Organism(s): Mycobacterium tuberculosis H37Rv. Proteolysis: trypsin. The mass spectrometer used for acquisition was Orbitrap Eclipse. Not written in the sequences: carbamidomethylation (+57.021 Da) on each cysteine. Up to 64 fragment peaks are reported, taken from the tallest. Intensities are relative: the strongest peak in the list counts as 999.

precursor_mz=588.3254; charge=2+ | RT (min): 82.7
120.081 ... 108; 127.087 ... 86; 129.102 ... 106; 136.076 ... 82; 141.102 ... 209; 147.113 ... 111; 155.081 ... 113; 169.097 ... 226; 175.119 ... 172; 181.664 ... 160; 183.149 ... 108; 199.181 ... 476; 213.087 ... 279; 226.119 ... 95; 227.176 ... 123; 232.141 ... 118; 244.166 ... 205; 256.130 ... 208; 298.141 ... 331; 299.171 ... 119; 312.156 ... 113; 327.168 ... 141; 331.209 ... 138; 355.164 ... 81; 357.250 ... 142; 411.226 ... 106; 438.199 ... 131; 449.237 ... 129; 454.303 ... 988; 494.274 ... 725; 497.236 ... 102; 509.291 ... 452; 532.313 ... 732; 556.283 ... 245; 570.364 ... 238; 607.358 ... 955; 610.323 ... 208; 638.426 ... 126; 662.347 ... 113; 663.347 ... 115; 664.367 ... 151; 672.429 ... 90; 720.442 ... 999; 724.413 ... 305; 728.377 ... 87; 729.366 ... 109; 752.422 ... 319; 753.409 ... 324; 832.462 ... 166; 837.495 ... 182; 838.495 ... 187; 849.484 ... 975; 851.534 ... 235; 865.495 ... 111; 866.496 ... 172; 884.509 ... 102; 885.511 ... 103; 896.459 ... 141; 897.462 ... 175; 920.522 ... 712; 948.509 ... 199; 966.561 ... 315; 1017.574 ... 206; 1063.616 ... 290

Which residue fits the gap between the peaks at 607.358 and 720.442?
The two peaks differ by 113.084; this matches leucine or isoleucine (L/I), residue mass 113.084.

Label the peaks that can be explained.
y1 +R 175.119
y2 +G 232.141
y3 +V 331.209
y4 +Y 494.274
y5 +L 607.358
y6 +L 720.442
y7 +E 849.484
y8 +A 920.522
y9 +P 1017.574
y9++ 509.291
b3 +TGP 256.130
b4 +A 327.168
y7-NH3 832.462
b5-H2O 438.199
b7-H2O 664.367
a4 299.171
internal GPA 226.119
internal PAE 298.141
internal GPAE 355.164
internal PAEL 411.226
immonium Y 136.076

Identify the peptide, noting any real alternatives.
TGPAELLYVGR
Estimated confidence: 99%
Further peaks fit a co-eluting peptide: IPDVNALPPIK/2 at m/z 588.85, with y1 147.113, y3 357.250, y4 454.303, b6 610.323, y6 638.426, y8 851.534, y9 966.561, y10 1063.616